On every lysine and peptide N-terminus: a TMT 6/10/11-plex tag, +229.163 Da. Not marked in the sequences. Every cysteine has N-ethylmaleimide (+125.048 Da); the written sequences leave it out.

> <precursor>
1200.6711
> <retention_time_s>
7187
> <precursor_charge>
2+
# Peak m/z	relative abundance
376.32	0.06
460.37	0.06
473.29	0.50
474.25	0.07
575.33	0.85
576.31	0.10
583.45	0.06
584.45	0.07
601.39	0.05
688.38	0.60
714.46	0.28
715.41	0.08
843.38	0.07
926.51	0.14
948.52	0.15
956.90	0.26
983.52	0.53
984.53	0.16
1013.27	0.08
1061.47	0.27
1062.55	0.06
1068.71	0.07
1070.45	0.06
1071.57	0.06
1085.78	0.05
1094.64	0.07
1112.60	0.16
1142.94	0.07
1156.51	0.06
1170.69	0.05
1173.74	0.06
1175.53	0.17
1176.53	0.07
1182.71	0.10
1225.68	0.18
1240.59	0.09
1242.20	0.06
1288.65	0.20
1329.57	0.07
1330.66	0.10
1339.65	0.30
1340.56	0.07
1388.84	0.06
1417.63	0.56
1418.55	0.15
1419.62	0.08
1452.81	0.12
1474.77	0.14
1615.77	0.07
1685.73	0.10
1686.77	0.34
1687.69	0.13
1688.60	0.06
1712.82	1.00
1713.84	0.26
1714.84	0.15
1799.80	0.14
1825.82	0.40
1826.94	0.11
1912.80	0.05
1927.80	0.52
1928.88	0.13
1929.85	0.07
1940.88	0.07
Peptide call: VMDIPYLNLEGPDLQPK (confidence 99%)
PTMs: only the fixed ones; Formula: C104[13C]8H180N22[15N]2O31S; Calculated monoisotopic mass: 2399.3176 Da; Share of listed intensity explained: 83%; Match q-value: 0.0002; Protein: Poly(A)-specific ribonuclease PARN (Parn, Q8VDG3); Location: 420-436; Species: Mus musculus; Measured neutral mass: 2399.328 Da
Assignments: y1 = 376.32; b2 = 460.37; y2 = 473.29; y2 M+1 = 474.25; b3 = 575.33; b3 M+1 = 576.31; y3-H2O = 583.45; y3-NH3 = 584.45; y3 = 601.39; b4 = 688.38; y4 = 714.46; y4 M+1 = 715.41; y6 = 926.51; b6 = 948.52; y7 = 983.52; y7 M+1 = 984.53; b7 = 1061.47; b7 M+1 = 1062.55; y8-H2O = 1094.64; y8 = 1112.60; b8 = 1175.53; b8 M+1 = 1176.53; y9 = 1225.68; b9 = 1288.65; y10 = 1339.65; y10 M+1 = 1340.56; b10 = 1417.63; b10 M+1 = 1418.55; y11 = 1452.81; b11 = 1474.77; y12 = 1615.77; b13 = 1686.77; b13 M+1 = 1687.69; y13 = 1712.82; y13 M+1 = 1713.84; b14 = 1799.80; y14 = 1825.82; y14 M+1 = 1826.94; b15 = 1927.80; b15 M+1 = 1928.88; y15 = 1940.88

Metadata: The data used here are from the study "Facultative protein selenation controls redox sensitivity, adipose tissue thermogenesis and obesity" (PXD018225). This sample is of Mus musculus origin. Digestion of the proteins employed trypsin. How were the spectra acquired? On LTQ Orbitrap Velos, using CID. MS2 resolution: low (0.5 m/z tolerance).